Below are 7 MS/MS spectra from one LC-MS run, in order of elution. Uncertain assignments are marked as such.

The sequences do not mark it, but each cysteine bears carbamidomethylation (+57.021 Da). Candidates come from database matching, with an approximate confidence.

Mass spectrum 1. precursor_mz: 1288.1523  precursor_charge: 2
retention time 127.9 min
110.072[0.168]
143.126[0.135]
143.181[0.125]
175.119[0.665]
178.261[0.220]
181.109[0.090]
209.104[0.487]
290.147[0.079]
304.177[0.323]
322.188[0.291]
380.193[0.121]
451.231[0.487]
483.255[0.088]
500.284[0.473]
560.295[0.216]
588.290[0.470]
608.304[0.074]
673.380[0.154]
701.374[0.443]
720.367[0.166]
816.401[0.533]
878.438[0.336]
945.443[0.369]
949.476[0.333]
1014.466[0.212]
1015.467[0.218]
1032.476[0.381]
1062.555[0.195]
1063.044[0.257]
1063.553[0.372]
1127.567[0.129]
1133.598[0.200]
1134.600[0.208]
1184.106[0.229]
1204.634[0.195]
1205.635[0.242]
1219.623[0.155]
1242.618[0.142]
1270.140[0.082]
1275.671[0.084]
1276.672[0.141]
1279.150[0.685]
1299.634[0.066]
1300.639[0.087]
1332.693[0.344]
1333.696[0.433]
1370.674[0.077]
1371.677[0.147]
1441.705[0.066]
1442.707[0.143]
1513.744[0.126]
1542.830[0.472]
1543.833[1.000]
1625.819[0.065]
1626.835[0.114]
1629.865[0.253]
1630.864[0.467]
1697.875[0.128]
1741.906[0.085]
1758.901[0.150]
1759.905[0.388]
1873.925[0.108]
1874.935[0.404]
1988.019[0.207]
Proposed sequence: HAIEHLDESPIGAAALAGTGYPIDR as its M+1 isotope
Posterior probability: 0.99
Protein: Argininosuccinate lyase (argH, Q2K3P2); Species: Rhizobium etli
Fragment annotation:
110.072[0.168] <immonium H>
143.126[0.135] <n/a>
143.181[0.125] <n/a>
175.119[0.665] <y1>
178.261[0.220] <n/a>
181.109[0.090] <a2>
209.104[0.487] <b2>
290.147[0.079] <y2>
304.177[0.323] <b3-H2O>
322.188[0.291] <b3>
380.193[0.121] <IEH internal>
451.231[0.487] <b4>
483.255[0.088] <y4-NH3>
500.284[0.473] <y4>
560.295[0.216] <a5>
588.290[0.470] <b5>
608.304[0.074] <n/a>
673.380[0.154] <a6>
701.374[0.443] <b6>
720.367[0.166] <y6>
816.401[0.533] <b7>
878.438[0.336] <y8>
945.443[0.369] <b8>
949.476[0.333] <y9>
1014.466[0.212] <b9-H2O>
1015.467[0.218] <b9-H2O+i>
1032.476[0.381] <b9>
1062.555[0.195] <y10>
1063.044[0.257] <n/a>
1063.553[0.372] <y10+i>
1127.567[0.129] <n/a>
1133.598[0.200] <y11>
1134.600[0.208] <y11+i>
1184.106[0.229] <n/a>
1204.634[0.195] <y12>
1205.635[0.242] <y12+i>
1219.623[0.155] <n/a>
1242.618[0.142] <b11>
1270.140[0.082] <n/a>
1275.671[0.084] <y13>
1276.672[0.141] <y13+i>
1279.150[0.685] <parent-NH3(2+)>
1299.634[0.066] <b12>
1300.639[0.087] <b12+i>
1332.693[0.344] <y14>
1333.696[0.433] <y14+i>
1370.674[0.077] <b13>
1371.677[0.147] <b13+i>
1441.705[0.066] <b14>
1442.707[0.143] <b14+i>
1513.744[0.126] <n/a>
1542.830[0.472] <y16>
1543.833[1.000] <y16+i>
1625.819[0.065] <b16>
1626.835[0.114] <b16+i>
1629.865[0.253] <y17>
1630.864[0.467] <y17+i>
1697.875[0.128] <n/a>
1741.906[0.085] <n/a>
1758.901[0.150] <y18>
1759.905[0.388] <y18+i>
1873.925[0.108] <y19>
1874.935[0.404] <y19+i>
1988.019[0.207] <n/a>

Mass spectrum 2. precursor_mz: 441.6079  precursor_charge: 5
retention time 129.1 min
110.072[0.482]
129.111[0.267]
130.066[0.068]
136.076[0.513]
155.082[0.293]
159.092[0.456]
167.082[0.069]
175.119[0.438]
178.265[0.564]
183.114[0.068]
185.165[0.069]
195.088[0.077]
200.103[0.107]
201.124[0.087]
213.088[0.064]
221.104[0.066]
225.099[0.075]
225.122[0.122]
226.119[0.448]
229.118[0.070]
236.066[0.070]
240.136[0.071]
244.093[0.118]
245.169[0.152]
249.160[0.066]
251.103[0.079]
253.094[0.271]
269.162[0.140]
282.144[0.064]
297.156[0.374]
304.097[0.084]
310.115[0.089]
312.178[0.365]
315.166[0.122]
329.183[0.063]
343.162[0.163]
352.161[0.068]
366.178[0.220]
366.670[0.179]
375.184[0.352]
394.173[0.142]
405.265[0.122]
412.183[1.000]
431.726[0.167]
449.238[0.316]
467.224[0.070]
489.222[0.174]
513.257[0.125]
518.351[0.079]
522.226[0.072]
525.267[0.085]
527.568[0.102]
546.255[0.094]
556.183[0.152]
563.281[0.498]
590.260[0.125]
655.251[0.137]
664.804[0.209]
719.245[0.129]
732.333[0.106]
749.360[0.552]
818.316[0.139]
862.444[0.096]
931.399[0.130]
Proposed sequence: PGAADLVDHGMDYLWNHHR
Posterior probability: 0.99
Protein: Hypothetical conserved protein (RHE_CH02902, Q2K666); Species: Rhizobium etli
Fragment annotation:
110.072[0.482] <immonium H>
129.111[0.267] <n/a>
130.066[0.068] <n/a>
136.076[0.513] <immonium Y>
155.082[0.293] <b2>
159.092[0.456] <immonium W>
167.082[0.069] <n/a>
175.119[0.438] <y1>
178.265[0.564] <n/a>
183.114[0.068] <n/a>
185.165[0.069] <n/a>
195.088[0.077] <HG internal>
200.103[0.107] <GAA internal>
201.124[0.087] <DL-CO internal>
213.088[0.064] <n/a>
221.104[0.066] <n/a>
225.099[0.075] <DH-CO internal>
225.122[0.122] <y3(2+)>
226.119[0.448] <b3>
229.118[0.070] <DL internal>
236.066[0.070] <n/a>
240.136[0.071] <n/a>
244.093[0.118] <n/a>
245.169[0.152] <n/a>
249.160[0.066] <n/a>
251.103[0.079] <n/a>
253.094[0.271] <DH internal>
269.162[0.140] <a4>
282.144[0.064] <y4(2+)>
297.156[0.374] <b4>
304.097[0.084] <GMD internal>
310.115[0.089] <DHG internal>
312.178[0.365] <y2>
315.166[0.122] <n/a>
329.183[0.063] <n/a>
343.162[0.163] <n/a>
352.161[0.068] <VDH internal>
366.178[0.220] <n/a>
366.670[0.179] <y5-NH3(2+)>
375.184[0.352] <y5(2+)>
394.173[0.142] <b5-H2O>
405.265[0.122] <n/a>
412.183[1.000] <b5>
431.726[0.167] <y6(2+)>
449.238[0.316] <y3>
467.224[0.070] <b10(2+)>
489.222[0.174] <y11(3+)>
513.257[0.125] <y7(2+)>
518.351[0.079] <n/a>
522.226[0.072] <n/a>
525.267[0.085] <b6>
527.568[0.102] <y12(3+)>
546.255[0.094] <y4-NH3>
556.183[0.152] <n/a>
563.281[0.498] <y4>
590.260[0.125] <b12(2+)>
655.251[0.137] <n/a>
664.804[0.209] <y10(2+)>
719.245[0.129] <n/a>
732.333[0.106] <y5-NH3>
749.360[0.552] <y5>
818.316[0.139] <n/a>
862.444[0.096] <y6>
931.399[0.130] <n/a>

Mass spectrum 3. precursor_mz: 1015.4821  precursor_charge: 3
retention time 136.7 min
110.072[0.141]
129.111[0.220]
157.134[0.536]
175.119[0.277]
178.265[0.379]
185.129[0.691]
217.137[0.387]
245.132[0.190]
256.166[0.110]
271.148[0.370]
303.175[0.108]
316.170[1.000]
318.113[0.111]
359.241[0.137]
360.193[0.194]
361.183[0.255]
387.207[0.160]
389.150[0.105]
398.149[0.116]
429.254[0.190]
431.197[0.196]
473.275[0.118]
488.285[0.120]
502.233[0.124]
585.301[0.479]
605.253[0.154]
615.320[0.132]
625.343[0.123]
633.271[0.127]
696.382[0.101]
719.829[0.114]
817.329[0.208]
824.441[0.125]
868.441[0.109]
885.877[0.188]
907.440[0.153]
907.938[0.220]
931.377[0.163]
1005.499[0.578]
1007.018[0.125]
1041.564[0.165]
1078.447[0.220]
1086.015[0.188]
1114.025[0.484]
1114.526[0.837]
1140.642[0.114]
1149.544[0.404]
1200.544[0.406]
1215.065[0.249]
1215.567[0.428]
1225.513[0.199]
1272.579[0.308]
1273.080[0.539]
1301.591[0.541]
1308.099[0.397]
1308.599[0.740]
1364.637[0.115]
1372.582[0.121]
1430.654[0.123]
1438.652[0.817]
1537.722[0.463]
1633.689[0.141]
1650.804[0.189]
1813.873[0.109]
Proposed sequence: AIMIADMAGCPVYIVHTSCEQAHEAIR as its M+1 isotope
Posterior probability: 0.99
Protein: D-hydantoinase/dihydropyrimidinase (dht, Q2K530); Species: Rhizobium etli
Fragment annotation:
110.072[0.141] <immonium H>
129.111[0.220] <n/a>
157.134[0.536] <a2>
175.119[0.277] <y1>
178.265[0.379] <n/a>
185.129[0.691] <b2>
217.137[0.387] <IM-CO internal>
245.132[0.190] <IM internal>
256.166[0.110] <n/a>
271.148[0.370] <n/a>
303.175[0.108] <n/a>
316.170[1.000] <b3>
318.113[0.111] <ADM internal>
359.241[0.137] <y3>
360.193[0.194] <PVY internal>
361.183[0.255] <n/a>
387.207[0.160] <n/a>
389.150[0.105] <ADMA internal>
398.149[0.116] <n/a>
429.254[0.190] <b4>
431.197[0.196] <MIAD internal>
473.275[0.118] <PVYI internal>
488.285[0.120] <y4>
502.233[0.124] <n/a>
585.301[0.479] <n/a>
605.253[0.154] <n/a>
615.320[0.132] <b6>
625.343[0.123] <y5>
633.271[0.127] <n/a>
696.382[0.101] <y6>
719.829[0.114] <y12(2+)>
817.329[0.208] <n/a>
824.441[0.125] <y7>
868.441[0.109] <n/a>
885.877[0.188] <n/a>
907.440[0.153] <y15(2+)>
907.938[0.220] <y15(2+)+i>
931.377[0.163] <n/a>
1005.499[0.578] <y17(2+)>
1007.018[0.125] <n/a>
1041.564[0.165] <n/a>
1078.447[0.220] <n/a>
1086.015[0.188] <n/a>
1114.025[0.484] <y19(2+)>
1114.526[0.837] <y19(2+)+i>
1140.642[0.114] <n/a>
1149.544[0.404] <y20(2+)>
1200.544[0.406] <y10>
1215.065[0.249] <y21(2+)>
1215.567[0.428] <y21(2+)+i>
1225.513[0.199] <n/a>
1272.579[0.308] <y22(2+)>
1273.080[0.539] <y22(2+)+i>
1301.591[0.541] <y11>
1308.099[0.397] <y23(2+)>
1308.599[0.740] <y23(2+)+i>
1364.637[0.115] <y24(2+)>
1372.582[0.121] <n/a>
1430.654[0.123] <n/a>
1438.652[0.817] <y12>
1537.722[0.463] <y13>
1633.689[0.141] <n/a>
1650.804[0.189] <y14>
1813.873[0.109] <y15>

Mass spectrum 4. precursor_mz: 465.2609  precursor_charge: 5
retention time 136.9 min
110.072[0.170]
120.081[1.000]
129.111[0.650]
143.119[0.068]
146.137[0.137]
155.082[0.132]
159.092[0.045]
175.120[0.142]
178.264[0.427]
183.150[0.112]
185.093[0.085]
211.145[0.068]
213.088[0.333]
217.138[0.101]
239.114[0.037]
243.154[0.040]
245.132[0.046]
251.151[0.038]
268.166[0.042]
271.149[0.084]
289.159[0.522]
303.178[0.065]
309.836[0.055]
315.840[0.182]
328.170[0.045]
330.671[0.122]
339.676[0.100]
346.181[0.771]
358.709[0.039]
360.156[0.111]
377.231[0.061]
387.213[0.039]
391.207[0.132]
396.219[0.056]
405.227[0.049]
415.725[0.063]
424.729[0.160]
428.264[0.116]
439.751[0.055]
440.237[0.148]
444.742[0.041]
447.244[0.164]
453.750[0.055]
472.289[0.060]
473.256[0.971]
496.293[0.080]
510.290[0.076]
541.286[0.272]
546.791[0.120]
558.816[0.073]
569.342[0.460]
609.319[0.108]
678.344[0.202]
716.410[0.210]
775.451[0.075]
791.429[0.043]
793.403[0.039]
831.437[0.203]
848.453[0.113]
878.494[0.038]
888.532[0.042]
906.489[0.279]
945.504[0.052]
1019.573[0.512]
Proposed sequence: MLNIHPSLLPLFPGLHTHQR as its M+1 isotope
Posterior probability: 0.99
Protein: Phosphoribosylglycinamide formyltransferase (purN, Q2KA46); Species: Rhizobium etli
Fragment annotation:
110.072[0.170] <immonium H>
120.081[1.000] <immonium F>
129.111[0.650] <n/a>
143.119[0.068] <n/a>
146.137[0.137] <n/a>
155.082[0.132] <PG internal>
159.092[0.045] <n/a>
175.120[0.142] <y1>
178.264[0.427] <n/a>
183.150[0.112] <LP-CO internal>
185.093[0.085] <PS internal>
211.145[0.068] <LP internal>
213.088[0.333] <n/a>
217.138[0.101] <a2>
239.114[0.037] <HT internal>
243.154[0.040] <n/a>
245.132[0.046] <b2>
251.151[0.038] <IH internal>
268.166[0.042] <PGL internal>
271.149[0.084] <y4(2+)>
289.159[0.522] <n/a>
303.178[0.065] <y2>
309.836[0.055] <n/a>
315.840[0.182] <y8(3+)>
328.170[0.045] <n/a>
330.671[0.122] <y5-H2O(2+)>
339.676[0.100] <y5(2+)>
346.181[0.771] <n/a>
358.709[0.039] <n/a>
360.156[0.111] <n/a>
377.231[0.061] <n/a>
387.213[0.039] <y6-H2O(2+)>
391.207[0.132] <n/a>
396.219[0.056] <y6(2+)>
405.227[0.049] <PGLH internal>
415.725[0.063] <y7-H2O(2+)>
424.729[0.160] <y7(2+)>
428.264[0.116] <n/a>
439.751[0.055] <n/a>
440.237[0.148] <y3>
444.742[0.041] <b8-H2O(2+)>
447.244[0.164] <n/a>
453.750[0.055] <b8(2+)>
472.289[0.060] <n/a>
473.256[0.971] <y8(2+)>
496.293[0.080] <n/a>
510.290[0.076] <b9(2+)>
541.286[0.272] <y4>
546.791[0.120] <y9(2+)>
558.816[0.073] <b10(2+)>
569.342[0.460] <n/a>
609.319[0.108] <b5>
678.344[0.202] <y5>
716.410[0.210] <n/a>
775.451[0.075] <n/a>
791.429[0.043] <y6>
793.403[0.039] <b7>
831.437[0.203] <n/a>
848.453[0.113] <y7>
878.494[0.038] <a8>
888.532[0.042] <n/a>
906.489[0.279] <b8>
945.504[0.052] <y8>
1019.573[0.512] <b9>

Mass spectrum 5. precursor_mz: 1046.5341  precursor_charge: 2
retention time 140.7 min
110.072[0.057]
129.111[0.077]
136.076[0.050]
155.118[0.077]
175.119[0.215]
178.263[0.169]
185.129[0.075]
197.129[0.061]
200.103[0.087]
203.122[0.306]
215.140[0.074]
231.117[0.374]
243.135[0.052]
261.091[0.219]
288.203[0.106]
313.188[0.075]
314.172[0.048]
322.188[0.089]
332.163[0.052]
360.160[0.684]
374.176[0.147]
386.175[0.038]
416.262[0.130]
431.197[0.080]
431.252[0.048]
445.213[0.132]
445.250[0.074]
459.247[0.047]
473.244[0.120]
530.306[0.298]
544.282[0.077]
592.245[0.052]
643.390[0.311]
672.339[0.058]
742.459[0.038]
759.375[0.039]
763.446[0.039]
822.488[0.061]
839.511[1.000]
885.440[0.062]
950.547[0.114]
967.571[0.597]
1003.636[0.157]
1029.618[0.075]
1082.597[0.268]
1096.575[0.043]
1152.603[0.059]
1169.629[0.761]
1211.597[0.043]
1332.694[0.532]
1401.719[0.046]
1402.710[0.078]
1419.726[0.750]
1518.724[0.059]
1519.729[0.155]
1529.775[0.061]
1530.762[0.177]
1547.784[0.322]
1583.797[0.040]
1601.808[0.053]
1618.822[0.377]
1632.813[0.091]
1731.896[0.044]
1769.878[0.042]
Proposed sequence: VMEIAQSYSDQPVLNQLR as its M+1 isotope
Posterior probability: 0.99
Protein: CpaC pilus assembly Q protein (pilQ, Q2K0U6); Species: Rhizobium etli
Fragment annotation:
110.072[0.057] <n/a>
129.111[0.077] <n/a>
136.076[0.050] <immonium Y>
155.118[0.077] <n/a>
175.119[0.215] <y1>
178.263[0.169] <n/a>
185.129[0.075] <IA internal>
197.129[0.061] <PV internal>
200.103[0.087] <AQ internal>
203.122[0.306] <a2>
215.140[0.074] <EI-CO internal>
231.117[0.374] <b2>
243.135[0.052] <EI internal>
261.091[0.219] <ME internal>
288.203[0.106] <y2>
313.188[0.075] <IAQ internal>
314.172[0.048] <EIA internal>
322.188[0.089] <n/a>
332.163[0.052] <a3>
360.160[0.684] <b3>
374.176[0.147] <MEI internal>
386.175[0.038] <n/a>
416.262[0.130] <y3>
431.197[0.080] <n/a>
431.252[0.048] <n/a>
445.213[0.132] <MEIA internal>
445.250[0.074] <a4>
459.247[0.047] <n/a>
473.244[0.120] <b4>
530.306[0.298] <y4>
544.282[0.077] <b5>
592.245[0.052] <n/a>
643.390[0.311] <y5>
672.339[0.058] <b6>
742.459[0.038] <y6>
759.375[0.039] <b7>
763.446[0.039] <n/a>
822.488[0.061] <y7-NH3>
839.511[1.000] <y7>
885.440[0.062] <n/a>
950.547[0.114] <y8-NH3>
967.571[0.597] <y8>
1003.636[0.157] <n/a>
1029.618[0.075] <n/a>
1082.597[0.268] <y9>
1096.575[0.043] <n/a>
1152.603[0.059] <y10-NH3>
1169.629[0.761] <y10>
1211.597[0.043] <n/a>
1332.694[0.532] <y11>
1401.719[0.046] <y12-H2O>
1402.710[0.078] <y12-NH3>
1419.726[0.750] <y12>
1518.724[0.059] <n/a>
1519.729[0.155] <n/a>
1529.775[0.061] <y13-H2O>
1530.762[0.177] <y13-NH3>
1547.784[0.322] <y13>
1583.797[0.040] <n/a>
1601.808[0.053] <y14-NH3>
1618.822[0.377] <y14>
1632.813[0.091] <n/a>
1731.896[0.044] <y15>
1769.878[0.042] <n/a>

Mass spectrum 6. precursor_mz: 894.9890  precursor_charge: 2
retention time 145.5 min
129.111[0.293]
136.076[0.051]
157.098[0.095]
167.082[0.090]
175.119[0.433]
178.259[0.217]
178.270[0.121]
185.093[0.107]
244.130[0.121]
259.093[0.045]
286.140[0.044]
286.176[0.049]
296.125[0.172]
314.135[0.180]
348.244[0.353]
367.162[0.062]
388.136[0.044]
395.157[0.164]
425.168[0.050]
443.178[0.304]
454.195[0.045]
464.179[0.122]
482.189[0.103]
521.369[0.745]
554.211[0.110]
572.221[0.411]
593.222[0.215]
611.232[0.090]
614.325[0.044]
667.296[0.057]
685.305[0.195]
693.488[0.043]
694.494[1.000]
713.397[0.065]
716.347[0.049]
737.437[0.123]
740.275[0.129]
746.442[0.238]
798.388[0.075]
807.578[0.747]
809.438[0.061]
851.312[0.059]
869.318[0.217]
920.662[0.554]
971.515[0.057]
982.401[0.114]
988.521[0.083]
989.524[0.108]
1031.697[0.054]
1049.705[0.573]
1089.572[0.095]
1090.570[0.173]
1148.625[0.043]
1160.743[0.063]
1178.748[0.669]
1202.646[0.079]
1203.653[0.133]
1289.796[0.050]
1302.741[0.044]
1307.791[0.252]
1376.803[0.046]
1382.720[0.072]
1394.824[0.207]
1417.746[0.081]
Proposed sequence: SLGIDVLTGQSVVNTAGR as its M+2 isotope
Posterior probability: 0.50
Runners-up: something unlisted [0.50]
Fragment annotation:
129.111[0.293] <n/a>
136.076[0.051] <n/a>
157.098[0.095] <n/a>
167.082[0.090] <n/a>
175.119[0.433] <y1>
178.259[0.217] <n/a>
178.270[0.121] <n/a>
185.093[0.107] <n/a>
244.130[0.121] <n/a>
259.093[0.045] <n/a>
286.140[0.044] <n/a>
286.176[0.049] <n/a>
296.125[0.172] <n/a>
314.135[0.180] <n/a>
348.244[0.353] <n/a>
367.162[0.062] <n/a>
388.136[0.044] <n/a>
395.157[0.164] <n/a>
425.168[0.050] <n/a>
443.178[0.304] <n/a>
454.195[0.045] <n/a>
464.179[0.122] <n/a>
482.189[0.103] <n/a>
521.369[0.745] <n/a>
554.211[0.110] <n/a>
572.221[0.411] <n/a>
593.222[0.215] <n/a>
611.232[0.090] <n/a>
614.325[0.044] <n/a>
667.296[0.057] <n/a>
685.305[0.195] <n/a>
693.488[0.043] <n/a>
694.494[1.000] <n/a>
713.397[0.065] <n/a>
716.347[0.049] <n/a>
737.437[0.123] <n/a>
740.275[0.129] <n/a>
746.442[0.238] <n/a>
798.388[0.075] <n/a>
807.578[0.747] <n/a>
809.438[0.061] <n/a>
851.312[0.059] <n/a>
869.318[0.217] <n/a>
920.662[0.554] <n/a>
971.515[0.057] <n/a>
982.401[0.114] <n/a>
988.521[0.083] <y10>
989.524[0.108] <y10+i>
1031.697[0.054] <n/a>
1049.705[0.573] <n/a>
1089.572[0.095] <y11>
1090.570[0.173] <y11+i>
1148.625[0.043] <n/a>
1160.743[0.063] <n/a>
1178.748[0.669] <n/a>
1202.646[0.079] <y12>
1203.653[0.133] <y12+i>
1289.796[0.050] <n/a>
1302.741[0.044] <n/a>
1307.791[0.252] <n/a>
1376.803[0.046] <n/a>
1382.720[0.072] <n/a>
1394.824[0.207] <n/a>
1417.746[0.081] <n/a>

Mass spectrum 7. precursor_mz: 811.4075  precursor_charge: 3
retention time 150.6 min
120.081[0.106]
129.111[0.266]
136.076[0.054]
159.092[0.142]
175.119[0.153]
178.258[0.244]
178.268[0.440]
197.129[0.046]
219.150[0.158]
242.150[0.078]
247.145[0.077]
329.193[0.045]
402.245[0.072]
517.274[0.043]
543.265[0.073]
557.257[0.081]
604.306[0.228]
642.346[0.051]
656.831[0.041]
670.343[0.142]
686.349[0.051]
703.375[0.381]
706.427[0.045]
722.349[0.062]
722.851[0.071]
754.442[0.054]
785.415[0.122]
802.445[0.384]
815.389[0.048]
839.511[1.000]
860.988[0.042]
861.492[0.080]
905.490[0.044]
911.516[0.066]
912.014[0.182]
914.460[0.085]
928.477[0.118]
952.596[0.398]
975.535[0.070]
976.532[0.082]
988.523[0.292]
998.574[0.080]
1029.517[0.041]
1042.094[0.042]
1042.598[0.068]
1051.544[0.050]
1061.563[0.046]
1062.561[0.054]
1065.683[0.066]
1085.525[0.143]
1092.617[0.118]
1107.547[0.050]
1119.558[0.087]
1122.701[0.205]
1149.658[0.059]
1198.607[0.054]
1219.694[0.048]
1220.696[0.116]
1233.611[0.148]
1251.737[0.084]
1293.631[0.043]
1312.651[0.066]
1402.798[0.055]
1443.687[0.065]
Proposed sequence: IREDATVENGLNMWVVSDNLR as its M+1 isotope
Posterior probability: 0.99
Protein: Aspartate-semialdehyde dehydrogenase (asd, Q2K2U3); Species: Rhizobium etli
Fragment annotation:
120.081[0.106] <n/a>
129.111[0.266] <n/a>
136.076[0.054] <n/a>
159.092[0.142] <immonium W>
175.119[0.153] <y1>
178.258[0.244] <n/a>
178.268[0.440] <n/a>
197.129[0.046] <n/a>
219.150[0.158] <n/a>
242.150[0.078] <n/a>
247.145[0.077] <n/a>
329.193[0.045] <n/a>
402.245[0.072] <y3>
517.274[0.043] <y4>
543.265[0.073] <b10(2+)>
557.257[0.081] <n/a>
604.306[0.228] <y5>
642.346[0.051] <n/a>
656.831[0.041] <b12(2+)>
670.343[0.142] <n/a>
686.349[0.051] <b6>
703.375[0.381] <y6>
706.427[0.045] <n/a>
722.349[0.062] <b13(2+)>
722.851[0.071] <b13(2+)+i>
754.442[0.054] <n/a>
785.415[0.122] <b7>
802.445[0.384] <y7>
815.389[0.048] <b14(2+)>
839.511[1.000] <n/a>
860.988[0.042] <n/a>
861.492[0.080] <n/a>
905.490[0.044] <n/a>
911.516[0.066] <n/a>
912.014[0.182] <n/a>
914.460[0.085] <b8>
928.477[0.118] <n/a>
952.596[0.398] <n/a>
975.535[0.070] <n/a>
976.532[0.082] <n/a>
988.523[0.292] <y8>
998.574[0.080] <n/a>
1029.517[0.041] <n/a>
1042.094[0.042] <n/a>
1042.598[0.068] <n/a>
1051.544[0.050] <n/a>
1061.563[0.046] <n/a>
1062.561[0.054] <n/a>
1065.683[0.066] <n/a>
1085.525[0.143] <b10>
1092.617[0.118] <n/a>
1107.547[0.050] <n/a>
1119.558[0.087] <y9>
1122.701[0.205] <n/a>
1149.658[0.059] <n/a>
1198.607[0.054] <b11>
1219.694[0.048] <n/a>
1220.696[0.116] <n/a>
1233.611[0.148] <y10>
1251.737[0.084] <n/a>
1293.631[0.043] <n/a>
1312.651[0.066] <b12>
1402.798[0.055] <n/a>
1443.687[0.065] <b13>

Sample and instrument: The sample originates from Rhizobium etli CFN 42. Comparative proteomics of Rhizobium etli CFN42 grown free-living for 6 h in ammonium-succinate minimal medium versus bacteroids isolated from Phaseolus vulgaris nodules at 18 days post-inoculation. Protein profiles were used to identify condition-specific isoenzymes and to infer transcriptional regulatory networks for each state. The sample: strain: CFN42; material: free-living cells; setting: free-living culture; time: 6 h growth; medium: minimal medium with ammonium chloride and succinate. Enzymatic digestion was performed using trypsin. The instrument was LTQ, and the fragmentation method was HCD.